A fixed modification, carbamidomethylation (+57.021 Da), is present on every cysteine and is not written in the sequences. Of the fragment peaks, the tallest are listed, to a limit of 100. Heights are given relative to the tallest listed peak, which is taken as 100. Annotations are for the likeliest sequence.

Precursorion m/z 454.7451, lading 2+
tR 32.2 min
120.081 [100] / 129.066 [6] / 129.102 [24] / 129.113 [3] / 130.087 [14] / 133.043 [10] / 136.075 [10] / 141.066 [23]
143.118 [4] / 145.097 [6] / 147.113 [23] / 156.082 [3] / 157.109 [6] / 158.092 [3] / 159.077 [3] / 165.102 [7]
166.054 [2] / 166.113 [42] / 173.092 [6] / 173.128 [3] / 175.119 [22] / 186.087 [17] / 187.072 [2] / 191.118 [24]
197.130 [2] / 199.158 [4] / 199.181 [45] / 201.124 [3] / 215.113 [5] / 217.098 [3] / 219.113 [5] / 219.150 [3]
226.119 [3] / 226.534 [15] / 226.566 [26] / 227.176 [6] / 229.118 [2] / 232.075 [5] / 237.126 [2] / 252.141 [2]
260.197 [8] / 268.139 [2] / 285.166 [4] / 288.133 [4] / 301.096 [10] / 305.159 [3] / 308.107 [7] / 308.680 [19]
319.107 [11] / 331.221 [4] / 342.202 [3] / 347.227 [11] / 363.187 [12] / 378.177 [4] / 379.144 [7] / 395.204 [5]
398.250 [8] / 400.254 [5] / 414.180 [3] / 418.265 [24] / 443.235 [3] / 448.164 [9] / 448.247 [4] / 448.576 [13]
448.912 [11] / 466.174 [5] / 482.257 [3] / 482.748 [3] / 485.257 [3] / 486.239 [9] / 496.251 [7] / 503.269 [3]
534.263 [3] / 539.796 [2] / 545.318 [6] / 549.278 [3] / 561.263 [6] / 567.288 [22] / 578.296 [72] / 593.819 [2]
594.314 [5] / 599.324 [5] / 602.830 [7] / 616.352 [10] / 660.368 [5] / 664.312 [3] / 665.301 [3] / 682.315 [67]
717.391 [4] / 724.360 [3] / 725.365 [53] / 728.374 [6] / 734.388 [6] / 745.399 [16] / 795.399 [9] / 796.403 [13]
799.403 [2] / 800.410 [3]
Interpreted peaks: 175.119 y1, 395.204 y3, 496.251 y4, 567.288 y5, 682.315 y6, 795.399 y7, 227.176 b2, 342.202 b3, 157.109 y1-H2O, 158.092 y1-NH3, 215.113 y2-NH3, 378.177 y3-NH3, 549.278 y5-H2O, 199.181 a2, 129.113 immonium R, 136.075 immonium Y
Best match: LIDATYGR
Certainty: 99%
Competing matches: none
Modified residues: none
Intensity explained: 21%
Backbone bonds with an ion: 6 of 7
Protein match: Putative regulatory protein Ferpe_1962 (Ferpe_1962, H9UER7)
Organism: Fervidobacterium pennivorans
Residues the ladder does not order: Y6-G7
Looks chimeric with: GGAFCASIK [z=2] - 147.113 y1, 186.087 b3, 260.197 y2, 347.227 y3, 418.265 y4, 578.296 y5, 725.365 y6, 796.403 y7

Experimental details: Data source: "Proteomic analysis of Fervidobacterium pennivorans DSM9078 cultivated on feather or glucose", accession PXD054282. Taxon: Fervidobacterium pennivorans DSM 9078. Conditions of this sample: strain: DSM 9078; genome: CP003260. Peptides were generated by digestion with trypsin. What were the spectra measured on? Orbitrap Exploris 480.